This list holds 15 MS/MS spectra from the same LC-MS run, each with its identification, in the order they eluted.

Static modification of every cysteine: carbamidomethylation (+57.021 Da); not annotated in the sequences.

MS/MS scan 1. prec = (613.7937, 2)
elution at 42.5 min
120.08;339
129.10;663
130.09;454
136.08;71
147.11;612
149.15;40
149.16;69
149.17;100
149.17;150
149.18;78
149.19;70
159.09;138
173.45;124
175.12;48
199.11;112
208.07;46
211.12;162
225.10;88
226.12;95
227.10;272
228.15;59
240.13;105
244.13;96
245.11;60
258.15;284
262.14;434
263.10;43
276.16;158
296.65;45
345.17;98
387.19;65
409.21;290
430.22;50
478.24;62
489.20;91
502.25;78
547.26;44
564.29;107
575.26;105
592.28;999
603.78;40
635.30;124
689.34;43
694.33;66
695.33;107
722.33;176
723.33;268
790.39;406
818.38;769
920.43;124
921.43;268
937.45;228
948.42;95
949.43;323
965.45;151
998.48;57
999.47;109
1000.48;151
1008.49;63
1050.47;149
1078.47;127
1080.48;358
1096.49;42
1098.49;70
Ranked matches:
#1 ARYSNPEFDK [0.99]
Residues whose order the peaks leave open: A1-R2, Y3-S4
Marked peaks: 147.11 = y1, 262.14 = y2, 409.21 = y3, 635.30 = y5, 228.15 = b2, 478.24 = b4, 592.28 = b5, 296.65 = b5^2, 689.34 = b6, 345.17 = b6^2, 818.38 = b7, 965.45 = b8, 1080.48 = b9, 129.10 = y1-H2O, 130.09 = y1-NH3, 244.13 = y2-H2O, 245.11 = y2-NH3, 211.12 = b2-NH3, 575.26 = b5-NH3, 948.42 = b8-NH3, 564.29 = a5, 790.39 = a7, 937.45 = a8, 199.11 = int(PE-CO), 227.10 = int(PE), 263.10 = int(FD), 489.20 = int(PEFD), 120.08 = imm F, 136.08 = imm Y

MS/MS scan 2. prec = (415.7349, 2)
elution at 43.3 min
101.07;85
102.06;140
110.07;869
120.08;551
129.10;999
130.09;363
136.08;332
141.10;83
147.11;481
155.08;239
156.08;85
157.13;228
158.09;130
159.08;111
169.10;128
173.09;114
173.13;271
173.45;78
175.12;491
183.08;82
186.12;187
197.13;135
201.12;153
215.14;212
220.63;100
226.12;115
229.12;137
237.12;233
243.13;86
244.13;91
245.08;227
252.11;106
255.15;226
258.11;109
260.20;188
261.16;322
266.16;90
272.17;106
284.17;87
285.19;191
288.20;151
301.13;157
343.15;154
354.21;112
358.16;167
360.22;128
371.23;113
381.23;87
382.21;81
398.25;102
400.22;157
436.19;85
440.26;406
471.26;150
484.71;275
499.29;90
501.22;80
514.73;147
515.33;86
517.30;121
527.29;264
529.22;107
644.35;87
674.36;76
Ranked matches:
#1 IEDIVNK [0.90]
Residues whose order the peaks leave open: I1-E2
Marked peaks: 147.11 = y1, 261.16 = y2, 360.22 = y3, 243.13 = b2, 358.16 = b3, 129.10 = y1-H2O, 130.09 = y1-NH3, 244.13 = y2-NH3, 215.14 = a2, 102.06 = imm E

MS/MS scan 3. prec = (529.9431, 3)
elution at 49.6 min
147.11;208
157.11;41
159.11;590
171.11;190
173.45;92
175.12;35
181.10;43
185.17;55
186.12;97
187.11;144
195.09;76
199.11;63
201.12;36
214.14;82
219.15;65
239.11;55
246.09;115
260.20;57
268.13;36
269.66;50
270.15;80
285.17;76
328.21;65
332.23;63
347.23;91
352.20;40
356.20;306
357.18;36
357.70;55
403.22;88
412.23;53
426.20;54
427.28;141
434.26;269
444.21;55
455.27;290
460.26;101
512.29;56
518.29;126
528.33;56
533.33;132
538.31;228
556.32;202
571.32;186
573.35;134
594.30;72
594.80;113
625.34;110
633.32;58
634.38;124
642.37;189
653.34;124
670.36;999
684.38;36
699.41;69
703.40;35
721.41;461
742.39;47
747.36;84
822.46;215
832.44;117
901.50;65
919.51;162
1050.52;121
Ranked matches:
#1 SVLTHGFVNDGEGKK [0.99]
Residues whose order the peaks leave open: S1-V2, L3-T4, G6-F7, G11-E12, G13-K14
Marked peaks: 147.11 = y1, 332.23 = y3, 518.29 = y5, 633.32 = y6, 747.36 = y7, 1050.52 = y10, 594.30 = y11^2, 187.11 = b2, 742.39 = b7, 412.23 = b8-H2O^2, 159.11 = a2
Likely also present: RQAVTNPTSTVSSIK [z=3] - 260.20 = y2, 285.17 = b2, 347.23 = y3, 356.20 = b3, 434.26 = y4, 455.27 = b4, 533.33 = y5, 556.32 = b5, 634.38 = y6, 670.36 = b6, 721.41 = y7, 822.46 = y8, 919.51 = y9

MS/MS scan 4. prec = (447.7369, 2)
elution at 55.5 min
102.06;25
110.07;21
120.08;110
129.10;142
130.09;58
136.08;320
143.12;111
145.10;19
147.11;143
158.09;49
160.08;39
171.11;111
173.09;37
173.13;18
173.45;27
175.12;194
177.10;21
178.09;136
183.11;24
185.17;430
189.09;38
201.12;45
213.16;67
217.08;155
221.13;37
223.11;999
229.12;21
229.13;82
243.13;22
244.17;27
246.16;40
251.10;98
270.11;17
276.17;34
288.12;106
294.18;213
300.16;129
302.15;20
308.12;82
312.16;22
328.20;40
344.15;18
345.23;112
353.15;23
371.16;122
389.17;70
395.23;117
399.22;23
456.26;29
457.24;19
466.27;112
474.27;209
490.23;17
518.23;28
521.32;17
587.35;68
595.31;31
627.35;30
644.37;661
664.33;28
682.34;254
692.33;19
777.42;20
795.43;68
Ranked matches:
#1 SYGIEVAR [0.99]
Residues whose order the peaks leave open: S1-Y2
Marked peaks: 175.12 = y1, 246.16 = y2, 345.23 = y3, 474.27 = y4, 587.35 = y5, 294.18 = y5^2, 644.37 = y6, 251.10 = b2, 308.12 = b3, 158.09 = y1-NH3, 229.13 = y2-NH3, 328.20 = y3-NH3, 456.26 = y4-H2O, 457.24 = y4-NH3, 627.35 = y6-NH3, 223.11 = a2, 143.12 = int(GI-CO), 171.11 = int(GI), 201.12 = int(EV-CO), 229.12 = int(EV), 243.13 = int(IE), 300.16 = int(GIE), 399.22 = int(GIEV), 102.06 = imm E, 136.08 = imm Y
Likely also present: VLSEATFK [z=2] - 147.11 = y1, 213.16 = b2, 395.23 = y3, 466.27 = y4, 595.31 = y5, 682.34 = y6, 795.43 = y7

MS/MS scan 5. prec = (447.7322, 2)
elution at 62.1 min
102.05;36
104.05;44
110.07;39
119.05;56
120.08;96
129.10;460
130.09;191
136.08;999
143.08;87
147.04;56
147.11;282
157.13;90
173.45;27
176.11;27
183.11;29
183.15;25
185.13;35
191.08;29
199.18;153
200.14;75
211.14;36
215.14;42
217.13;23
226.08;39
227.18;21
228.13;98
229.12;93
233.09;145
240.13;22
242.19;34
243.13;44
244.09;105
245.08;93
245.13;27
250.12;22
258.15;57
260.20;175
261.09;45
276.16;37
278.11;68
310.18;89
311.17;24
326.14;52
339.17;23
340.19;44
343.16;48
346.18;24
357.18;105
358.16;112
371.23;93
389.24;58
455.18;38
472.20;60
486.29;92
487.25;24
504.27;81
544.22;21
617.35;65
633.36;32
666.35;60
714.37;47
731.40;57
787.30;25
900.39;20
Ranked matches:
#1 YNLDEIK [0.99]
Residues whose order the peaks leave open: none
Marked peaks: 147.11 = y1, 260.20 = y2, 389.24 = y3, 504.27 = y4, 617.35 = y5, 731.40 = y6, 278.11 = b2, 129.10 = y1-H2O, 130.09 = y1-NH3, 242.19 = y2-H2O, 371.23 = y3-H2O, 714.37 = y6-NH3, 261.09 = b2-NH3, 250.12 = a2, 200.14 = int(NL-CO), 215.14 = int(EI-CO), 228.13 = int(NL), 229.12 = int(LD), 243.13 = int(EI), 245.08 = int(DE), 343.16 = int(NLD), 358.16 = int(LDE), 472.20 = int(NLDE), 102.05 = imm E, 136.08 = imm Y

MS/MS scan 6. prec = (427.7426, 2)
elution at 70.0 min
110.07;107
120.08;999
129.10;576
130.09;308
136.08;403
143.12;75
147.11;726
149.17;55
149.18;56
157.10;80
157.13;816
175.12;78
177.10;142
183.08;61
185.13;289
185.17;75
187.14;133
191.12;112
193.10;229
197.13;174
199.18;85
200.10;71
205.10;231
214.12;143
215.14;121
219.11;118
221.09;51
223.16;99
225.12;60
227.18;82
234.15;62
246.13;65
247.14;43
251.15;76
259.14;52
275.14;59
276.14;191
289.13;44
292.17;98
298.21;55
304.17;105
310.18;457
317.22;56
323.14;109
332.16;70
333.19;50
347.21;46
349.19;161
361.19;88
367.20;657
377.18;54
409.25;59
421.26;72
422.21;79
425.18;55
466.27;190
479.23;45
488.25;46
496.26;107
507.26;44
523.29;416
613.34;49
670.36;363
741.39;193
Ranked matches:
#1 LAFGVGYK [0.99]
Residues whose order the peaks leave open: none
Marked peaks: 147.11 = y1, 310.18 = y2, 367.20 = y3, 466.27 = y4, 523.29 = y5, 670.36 = y6, 741.39 = y7, 185.13 = b2, 129.10 = y1-H2O, 130.09 = y1-NH3, 292.17 = y2-H2O, 349.19 = y3-H2O, 225.12 = y4-NH3^2, 157.13 = a2, 157.10 = int(GV), 177.10 = int(FG-CO), 191.12 = int(AF-CO), 193.10 = int(GY-CO), 205.10 = int(FG), 214.12 = int(GVG), 219.11 = int(AF), 221.09 = int(GY), 276.14 = int(AFG), 304.17 = int(FGV), 361.19 = int(FGVG), 377.18 = int(GVGY), 120.08 = imm F, 136.08 = imm Y

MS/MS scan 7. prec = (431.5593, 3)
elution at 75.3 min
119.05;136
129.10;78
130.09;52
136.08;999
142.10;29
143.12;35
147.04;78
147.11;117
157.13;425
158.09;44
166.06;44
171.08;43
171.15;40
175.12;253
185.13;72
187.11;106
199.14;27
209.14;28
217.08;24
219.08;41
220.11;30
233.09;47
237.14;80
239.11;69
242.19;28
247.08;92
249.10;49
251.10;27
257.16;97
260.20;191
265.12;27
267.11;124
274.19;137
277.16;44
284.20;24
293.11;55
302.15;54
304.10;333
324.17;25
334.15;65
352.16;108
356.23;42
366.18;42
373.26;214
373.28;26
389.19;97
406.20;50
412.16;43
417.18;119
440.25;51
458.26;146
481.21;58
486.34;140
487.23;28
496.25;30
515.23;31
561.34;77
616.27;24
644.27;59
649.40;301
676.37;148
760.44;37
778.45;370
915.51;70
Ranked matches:
#1 YDVHEYLVVR [0.99]
Residues whose order the peaks leave open: Y1-V3
Marked peaks: 175.12 = y1, 274.19 = y2, 373.26 = y3, 486.34 = y4, 649.40 = y5, 778.45 = y6, 915.51 = y7, 458.26 = y7^2, 515.23 = b4, 644.27 = b5, 158.09 = y1-NH3, 257.16 = y2-NH3, 356.23 = y3-NH3, 760.44 = y6-H2O, 251.10 = a2, 487.23 = a4, 616.27 = a5, 171.15 = int(VV-CO), 199.14 = int(VV), 209.14 = int(VH-CO), 237.14 = int(VH), 239.11 = int(HE-CO), 249.10 = int(HE-H2O), 265.12 = int(EY-CO), 267.11 = int(HE), 277.16 = int(YL), 293.11 = int(EY), 352.16 = int(DVH), 366.18 = int(VHE), 406.20 = int(EYL), 481.21 = int(DVHE), 136.08 = imm Y

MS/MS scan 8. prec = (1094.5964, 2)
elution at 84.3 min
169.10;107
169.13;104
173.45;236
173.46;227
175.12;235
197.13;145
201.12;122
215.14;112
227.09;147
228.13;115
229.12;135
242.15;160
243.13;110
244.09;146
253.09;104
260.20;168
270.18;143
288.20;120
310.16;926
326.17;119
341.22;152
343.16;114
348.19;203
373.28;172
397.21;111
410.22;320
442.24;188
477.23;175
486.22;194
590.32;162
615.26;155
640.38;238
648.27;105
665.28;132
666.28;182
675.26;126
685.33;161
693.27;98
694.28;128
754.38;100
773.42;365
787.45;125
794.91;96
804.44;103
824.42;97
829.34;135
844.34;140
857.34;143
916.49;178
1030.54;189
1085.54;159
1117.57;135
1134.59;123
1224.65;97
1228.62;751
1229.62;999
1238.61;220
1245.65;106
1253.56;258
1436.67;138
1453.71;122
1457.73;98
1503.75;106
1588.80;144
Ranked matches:
#1 LRGDVVFENSKIDDQVLLK [0.90]
Residues whose order the peaks leave open: L1-D4, I12-D14, Q15-V16, L18-K19
Marked peaks: 260.20 = y2, 373.28 = y3, 442.24 = b4, 640.38 = b6, 787.45 = b7, 916.49 = b8, 1030.54 = b9, 1117.57 = b10, 1245.65 = b11, 1588.80 = b14, 794.91 = b14^2, 341.22 = int(QVL), 343.16 = int(DQV)

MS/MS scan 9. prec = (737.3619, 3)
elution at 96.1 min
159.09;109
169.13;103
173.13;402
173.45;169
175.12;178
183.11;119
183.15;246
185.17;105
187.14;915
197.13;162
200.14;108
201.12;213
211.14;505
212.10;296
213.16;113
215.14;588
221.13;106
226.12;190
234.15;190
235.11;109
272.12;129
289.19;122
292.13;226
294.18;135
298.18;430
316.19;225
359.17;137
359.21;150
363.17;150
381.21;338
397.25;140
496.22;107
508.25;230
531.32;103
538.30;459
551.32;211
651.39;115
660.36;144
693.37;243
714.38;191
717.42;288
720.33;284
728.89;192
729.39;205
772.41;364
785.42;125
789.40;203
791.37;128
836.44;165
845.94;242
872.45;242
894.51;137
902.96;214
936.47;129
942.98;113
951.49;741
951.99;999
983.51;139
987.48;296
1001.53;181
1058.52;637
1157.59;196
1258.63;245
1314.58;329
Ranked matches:
#1 GAYAIYKDSGFTFEELEAAK [0.90]
Residues whose order the peaks leave open: G1-Y3, I5-T12, L16-E17, A18-K20
Marked peaks: 289.19 = y3, 531.32 = y5, 660.36 = y6, 789.40 = y7, 936.47 = y8, 292.13 = b3, 363.17 = b4, 200.14 = y2-H2O, 201.12 = y2-NH3

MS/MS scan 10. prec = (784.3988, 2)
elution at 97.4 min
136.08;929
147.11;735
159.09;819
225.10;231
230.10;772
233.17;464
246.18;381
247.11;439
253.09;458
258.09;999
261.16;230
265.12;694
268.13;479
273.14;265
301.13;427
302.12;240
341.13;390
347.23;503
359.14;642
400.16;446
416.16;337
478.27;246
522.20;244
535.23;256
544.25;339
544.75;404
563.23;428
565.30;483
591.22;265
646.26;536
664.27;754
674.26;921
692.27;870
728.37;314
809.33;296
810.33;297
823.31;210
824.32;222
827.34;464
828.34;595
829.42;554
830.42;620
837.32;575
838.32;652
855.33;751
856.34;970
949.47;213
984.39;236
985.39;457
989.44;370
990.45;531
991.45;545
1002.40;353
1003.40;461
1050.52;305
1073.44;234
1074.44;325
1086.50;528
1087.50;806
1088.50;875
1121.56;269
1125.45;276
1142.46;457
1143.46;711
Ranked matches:
#1 IFWATGNNFEQLK [0.90]
Residues whose order the peaks leave open: I1-F2, G6-L12
Marked peaks: 147.11 = y1, 949.47 = y8, 1050.52 = y9, 1121.56 = y10, 261.16 = b2, 233.17 = a2, 159.09 = imm W

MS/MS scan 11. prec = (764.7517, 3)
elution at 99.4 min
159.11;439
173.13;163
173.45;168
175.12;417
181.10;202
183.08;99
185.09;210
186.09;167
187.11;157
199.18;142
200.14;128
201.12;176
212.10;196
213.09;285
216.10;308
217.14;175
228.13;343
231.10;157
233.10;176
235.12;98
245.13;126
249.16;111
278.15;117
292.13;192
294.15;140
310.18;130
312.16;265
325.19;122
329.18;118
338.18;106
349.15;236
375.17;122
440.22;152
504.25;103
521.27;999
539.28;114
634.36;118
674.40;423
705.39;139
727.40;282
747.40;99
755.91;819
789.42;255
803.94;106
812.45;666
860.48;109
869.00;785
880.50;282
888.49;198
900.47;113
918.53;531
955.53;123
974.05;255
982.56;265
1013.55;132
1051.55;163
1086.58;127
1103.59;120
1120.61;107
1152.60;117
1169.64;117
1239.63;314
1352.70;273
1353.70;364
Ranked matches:
#1 RKIDNLSQMLTSSIAIPNYK [0.90]
Residues whose order the peaks leave open: R1-Q8, L10-I14, P17-N18, Y19-K20
Marked peaks: 310.18 = y2, 521.27 = y4, 634.36 = y5, 705.39 = y6, 955.53 = b8, 1086.58 = b9, 504.25 = y4-NH3, 888.49 = y8-NH3
Likely also present: SVYQGQYILSTYVDGSLNRK [z=3] - 187.11 = b2, 674.40 = y6, 789.42 = y7, 1051.55 = y9, 1152.60 = y10, 1239.63 = y11

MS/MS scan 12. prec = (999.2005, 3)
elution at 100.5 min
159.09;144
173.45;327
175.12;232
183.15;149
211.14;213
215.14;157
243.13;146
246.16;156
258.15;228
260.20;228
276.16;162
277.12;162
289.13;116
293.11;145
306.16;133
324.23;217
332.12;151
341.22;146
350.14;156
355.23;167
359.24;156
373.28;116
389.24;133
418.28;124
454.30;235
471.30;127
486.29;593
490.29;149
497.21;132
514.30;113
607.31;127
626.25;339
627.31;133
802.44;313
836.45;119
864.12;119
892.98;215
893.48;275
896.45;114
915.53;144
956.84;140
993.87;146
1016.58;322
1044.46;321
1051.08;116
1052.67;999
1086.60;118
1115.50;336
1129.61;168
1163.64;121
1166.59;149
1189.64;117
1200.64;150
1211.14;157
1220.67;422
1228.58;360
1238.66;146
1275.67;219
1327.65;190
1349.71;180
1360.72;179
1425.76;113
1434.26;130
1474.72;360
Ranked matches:
#1 KFGIEYSAHVLSAHRVPELLEETLEK [0.90]
Residues whose order the peaks leave open: F2-I4, S7-A8, H9-V16, P17-E22, E25-K26
Marked peaks: 276.16 = y2, 389.24 = y3, 490.29 = y4, 1200.64 = y10, 1129.61 = y20^2, 1211.14 = y21^2, 1275.67 = y22^2, 1434.26 = y25^2, 896.45 = b8, 1360.72 = b24^2, 258.15 = y2-H2O
Likely also present: KAPLIFVLAGTGSDYSTTR [z=2] - 175.12 = y1, 627.31 = y5, 1044.46 = y10, 1115.50 = y11, 1228.58 = y12, 1327.65 = y13, 1474.72 = y14

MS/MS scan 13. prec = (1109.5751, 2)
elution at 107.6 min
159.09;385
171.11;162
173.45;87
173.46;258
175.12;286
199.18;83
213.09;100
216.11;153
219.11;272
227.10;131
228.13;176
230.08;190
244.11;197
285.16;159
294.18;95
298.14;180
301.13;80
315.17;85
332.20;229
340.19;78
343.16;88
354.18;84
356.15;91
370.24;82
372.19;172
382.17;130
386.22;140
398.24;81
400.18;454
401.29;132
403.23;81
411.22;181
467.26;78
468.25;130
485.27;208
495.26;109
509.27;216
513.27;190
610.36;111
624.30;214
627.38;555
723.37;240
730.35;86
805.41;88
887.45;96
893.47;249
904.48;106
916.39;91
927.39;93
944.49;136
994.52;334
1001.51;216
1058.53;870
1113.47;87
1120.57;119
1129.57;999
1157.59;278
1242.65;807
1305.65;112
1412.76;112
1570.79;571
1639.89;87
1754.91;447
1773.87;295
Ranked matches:
#1 FAILPEELNATIEMKDEVR [0.90]
Residues whose order the peaks leave open: F1-A2, P5-L8, N9-A10, T11-D16, E17-V18
Marked peaks: 175.12 = y1, 403.23 = y3, 1120.57 = y9, 1305.65 = y11, 1773.87 = y15, 219.11 = b2, 332.20 = b3, 1001.51 = y8-H2O
Likely also present: YLGEKVDVPAPDVNTNGQIMAWMQDEYNK [z=3] - 805.41 = b7, 904.48 = b8, 927.39 = y7, 1113.47 = y8

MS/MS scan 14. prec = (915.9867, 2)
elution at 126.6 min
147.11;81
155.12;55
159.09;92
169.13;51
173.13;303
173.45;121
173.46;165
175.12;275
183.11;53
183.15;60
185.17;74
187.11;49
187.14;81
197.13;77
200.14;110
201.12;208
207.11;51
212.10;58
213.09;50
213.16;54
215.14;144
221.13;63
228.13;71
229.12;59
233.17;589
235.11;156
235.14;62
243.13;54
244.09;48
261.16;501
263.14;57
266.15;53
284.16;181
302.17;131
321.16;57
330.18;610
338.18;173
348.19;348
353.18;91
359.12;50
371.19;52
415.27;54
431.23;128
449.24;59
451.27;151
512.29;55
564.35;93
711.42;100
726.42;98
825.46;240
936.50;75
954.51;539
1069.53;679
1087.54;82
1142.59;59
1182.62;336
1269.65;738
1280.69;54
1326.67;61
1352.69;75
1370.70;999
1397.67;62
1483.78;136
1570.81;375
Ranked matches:
#1 IFSITSIDENFLLYR [0.99]
Residues whose order the peaks leave open: I1-F2
Marked peaks: 175.12 = y1, 338.18 = y2, 451.27 = y3, 564.35 = y4, 711.42 = y5, 825.46 = y6, 954.51 = y7, 1069.53 = y8, 1182.62 = y9, 1269.65 = y10, 1370.70 = y11, 1483.78 = y12, 1570.81 = y13, 261.16 = b2, 348.19 = b3, 321.16 = y2-NH3, 936.50 = y7-H2O, 1352.69 = y11-H2O, 330.18 = b3-H2O, 233.17 = a2, 173.13 = int(SI-CO), 183.11 = int(SI-H2O), 187.14 = int(IT-CO), 197.13 = int(IT-H2O), 201.12 = int(SI), 207.11 = int(FS-CO), 215.14 = int(IT), 229.12 = int(ID), 235.11 = int(FS), 244.09 = int(EN), 284.16 = int(SIT-H2O), 302.17 = int(SIT), 359.12 = int(DEN), 449.24 = int(FSIT)

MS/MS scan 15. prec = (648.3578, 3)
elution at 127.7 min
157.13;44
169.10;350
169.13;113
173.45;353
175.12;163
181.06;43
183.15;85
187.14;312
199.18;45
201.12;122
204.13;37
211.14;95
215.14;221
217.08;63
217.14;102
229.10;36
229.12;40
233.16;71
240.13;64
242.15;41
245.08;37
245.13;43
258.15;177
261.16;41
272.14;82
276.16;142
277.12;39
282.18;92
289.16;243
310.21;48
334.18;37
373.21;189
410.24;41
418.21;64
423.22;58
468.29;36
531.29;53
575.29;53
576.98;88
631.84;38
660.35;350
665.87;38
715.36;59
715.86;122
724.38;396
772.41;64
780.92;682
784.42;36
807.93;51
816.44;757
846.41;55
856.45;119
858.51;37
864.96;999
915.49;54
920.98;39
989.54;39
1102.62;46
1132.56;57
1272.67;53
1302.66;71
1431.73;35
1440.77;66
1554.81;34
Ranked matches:
#1 ITPALQGLFREWIENR [0.99]
Residues whose order the peaks leave open: F9-R10, E11-W12
Marked peaks: 175.12 = y1, 289.16 = y2, 418.21 = y3, 531.29 = y4, 846.41 = y6, 575.29 = y8^2, 631.84 = y9^2, 660.35 = y10^2, 724.38 = y11^2, 780.92 = y12^2, 816.44 = y13^2, 864.96 = y14^2, 576.98 = y14^3, 915.49 = y15^2, 215.14 = b2, 272.14 = y2-NH3, 1132.56 = y8-NH3, 1302.66 = y10-NH3, 715.86 = y11-NH3^2, 772.41 = y12-NH3^2, 807.93 = y13-NH3^2, 856.45 = y14-NH3^2, 187.14 = a2, 169.10 = int(PA), 233.16 = int(LF-CO), 242.15 = int(LQ), 261.16 = int(LF), 282.18 = int(PAL), 410.24 = int(PALQ)

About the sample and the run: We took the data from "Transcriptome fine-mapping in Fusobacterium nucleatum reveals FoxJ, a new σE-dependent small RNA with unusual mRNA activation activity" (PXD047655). The sample comes from Fusobacterium nucleatum subsp. nucleatum ATCC 23726. Enzyme used for proteolysis: trypsin. Mass spectrometer: Orbitrap Fusion. Fragmentation method: HCD.